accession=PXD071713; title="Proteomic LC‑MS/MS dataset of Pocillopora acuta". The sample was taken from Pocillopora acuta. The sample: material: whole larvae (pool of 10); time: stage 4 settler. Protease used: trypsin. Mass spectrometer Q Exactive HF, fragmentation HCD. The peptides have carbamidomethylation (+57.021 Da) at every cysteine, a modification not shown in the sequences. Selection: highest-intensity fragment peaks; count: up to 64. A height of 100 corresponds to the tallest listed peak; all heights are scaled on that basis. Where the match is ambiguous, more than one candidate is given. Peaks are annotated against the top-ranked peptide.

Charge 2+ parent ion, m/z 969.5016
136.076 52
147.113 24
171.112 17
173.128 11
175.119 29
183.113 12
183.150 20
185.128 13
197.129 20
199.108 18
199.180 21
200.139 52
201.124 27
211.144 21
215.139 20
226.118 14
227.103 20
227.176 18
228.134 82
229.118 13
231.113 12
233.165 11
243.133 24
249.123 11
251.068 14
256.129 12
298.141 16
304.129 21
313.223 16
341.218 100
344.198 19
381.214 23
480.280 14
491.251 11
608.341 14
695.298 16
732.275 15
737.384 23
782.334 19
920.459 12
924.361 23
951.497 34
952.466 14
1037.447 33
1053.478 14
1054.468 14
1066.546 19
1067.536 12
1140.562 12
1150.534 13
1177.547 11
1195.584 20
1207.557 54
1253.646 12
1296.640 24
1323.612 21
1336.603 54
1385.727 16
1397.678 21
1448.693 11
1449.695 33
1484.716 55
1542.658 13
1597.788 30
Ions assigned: 147.113 -> y1 +K, 381.214 -> y3 +FS, 480.280 -> y4 +V, 608.341 -> y5 +Q, 737.384 -> y6 +E, 1066.546 -> y9 +DTI, 1195.584 -> y10 +E, 1296.640 -> y11 +T, 1397.678 -> y12 +T, 1484.716 -> y13 +S, 1597.788 -> y14 +L, 228.134 -> b2 +NL, 341.218 -> b3 +L, 200.139 -> a2, 313.223 -> a3
Best candidate: NLLLSTTEDTIEQVFSK
ID confidence: probable, 90%
Mass error: -5.5 ppm | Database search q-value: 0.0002 | Observed mass: 1936.989 Da | Order taken from the database: N1-L2, D9-I11, F15-S16
Probable co-eluting peptide: FTLEIEGLINDFDEER/2 at m/z 970.48, with 175.119 -> y1, 249.123 -> b2, 491.251 -> b4, 695.298 -> y5, 1037.447 -> y8, 1150.534 -> y9, 1207.557 -> y10, 1336.603 -> y11, 1449.695 -> y12